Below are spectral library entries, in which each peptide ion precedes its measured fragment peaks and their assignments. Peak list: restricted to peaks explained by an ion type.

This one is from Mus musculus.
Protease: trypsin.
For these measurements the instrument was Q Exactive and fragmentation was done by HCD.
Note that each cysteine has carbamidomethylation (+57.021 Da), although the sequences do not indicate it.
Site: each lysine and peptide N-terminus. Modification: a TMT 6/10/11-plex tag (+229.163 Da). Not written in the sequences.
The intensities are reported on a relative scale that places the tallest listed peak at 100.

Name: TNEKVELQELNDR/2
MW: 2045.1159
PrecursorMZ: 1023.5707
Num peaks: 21
158.092 12 y1-17
175.119 100 y1
230.170 88 intact tag
290.147 8 y2
303.223 9 a1
331.217 12 b1
387.164 8 y3-17
445.262 10 b2
517.273 30 y4
546.310 10 a3
574.306 14 b3
580.340 17 b6^2
700.912 17 b8^2
765.434 14 b9^2
858.457 8 y12^2
887.459 17 y7
931.561 15 b4
1014.560 10 p-18^2
1015.056 24 p-17^2
1159.672 10 b6
1872.006 12 b12
How sure: secure